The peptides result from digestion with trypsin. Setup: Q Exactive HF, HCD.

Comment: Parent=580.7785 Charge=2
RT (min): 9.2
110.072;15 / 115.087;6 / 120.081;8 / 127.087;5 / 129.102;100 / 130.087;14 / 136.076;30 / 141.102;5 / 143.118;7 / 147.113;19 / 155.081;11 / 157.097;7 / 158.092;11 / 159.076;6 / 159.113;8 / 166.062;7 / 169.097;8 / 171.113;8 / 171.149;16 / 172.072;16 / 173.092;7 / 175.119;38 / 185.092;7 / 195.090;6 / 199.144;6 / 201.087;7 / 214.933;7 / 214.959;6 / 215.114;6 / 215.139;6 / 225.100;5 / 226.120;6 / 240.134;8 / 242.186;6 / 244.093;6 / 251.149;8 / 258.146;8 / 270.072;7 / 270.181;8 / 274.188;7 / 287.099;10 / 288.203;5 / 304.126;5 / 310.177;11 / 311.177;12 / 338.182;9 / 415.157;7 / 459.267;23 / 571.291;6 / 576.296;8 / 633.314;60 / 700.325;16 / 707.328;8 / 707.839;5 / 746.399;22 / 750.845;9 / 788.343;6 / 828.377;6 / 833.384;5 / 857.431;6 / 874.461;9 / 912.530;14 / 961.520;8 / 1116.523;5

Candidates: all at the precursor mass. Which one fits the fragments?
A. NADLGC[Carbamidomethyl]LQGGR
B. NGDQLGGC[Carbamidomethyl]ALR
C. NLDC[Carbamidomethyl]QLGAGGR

Option B, NGDQLGGC[Carbamidomethyl]ALR.

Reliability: 0.99
Peak labels: 158.092 (y1-NH3), 172.072 (b2), 175.119 (y1), 270.072 (b3-NH3), 287.099 (b3), 288.203 (y2), 415.157 (b4), 576.296 (y5), 633.314 (y6), 746.399 (y7), 857.431 (y8-NH3), 874.461 (y8)